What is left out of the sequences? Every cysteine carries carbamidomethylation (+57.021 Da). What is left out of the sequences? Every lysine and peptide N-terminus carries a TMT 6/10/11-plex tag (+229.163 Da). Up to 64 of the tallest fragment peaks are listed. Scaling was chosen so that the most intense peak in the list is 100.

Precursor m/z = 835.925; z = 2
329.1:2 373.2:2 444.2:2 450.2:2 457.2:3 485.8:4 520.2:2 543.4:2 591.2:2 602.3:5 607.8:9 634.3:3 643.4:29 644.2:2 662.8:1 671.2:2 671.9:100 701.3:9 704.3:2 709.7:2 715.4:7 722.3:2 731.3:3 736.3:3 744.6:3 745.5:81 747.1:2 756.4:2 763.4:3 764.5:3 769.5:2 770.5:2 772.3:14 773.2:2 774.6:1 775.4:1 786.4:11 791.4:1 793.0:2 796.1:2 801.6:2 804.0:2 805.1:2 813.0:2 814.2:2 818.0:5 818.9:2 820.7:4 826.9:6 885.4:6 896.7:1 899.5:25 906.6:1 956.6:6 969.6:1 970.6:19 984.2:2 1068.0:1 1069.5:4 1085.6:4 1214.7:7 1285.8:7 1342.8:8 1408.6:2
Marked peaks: 329.1 = y2 +FY | 457.2 = y4 +AG | 701.3 = y6 +DE | 772.3 = y7 +A | 885.4 = y8 +L | 956.6 = y9 +A | 1069.5 = y10 +L | 602.3 = b4 | 715.4 = b5 +L | 786.4 = b6 +A | 899.5 = b7 +L | 970.6 = b8 +A | 1085.6 = b9 +D | 1214.7 = b10 +E | 1285.8 = b11 +A | 1342.8 = b12 +G | 826.9 = precursor-H2O++ | 773.2 = y7 iso1
Candidates, best first: {"SADVLALADEAGFY": "99%"}
Modifications: only the fixed ones
Chemical formula: C73[13C]4H116N15[15N]O25
Intensity explained: 32%
Bonds covered: 9 of 13

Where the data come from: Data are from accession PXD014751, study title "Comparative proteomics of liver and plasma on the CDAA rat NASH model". Organism: Rattus norvegicus. The sample: strain: Han Wistar (RjHan:WI); time: 12 weeks on diet; diet: CDAA and CSAA animals mixed in one TMT plex. Peptides were produced with trypsin as the protease. Setup: Orbitrap Fusion Lumos, CID. Fragments were measured at unit resolution, so match them within 0.5 m/z.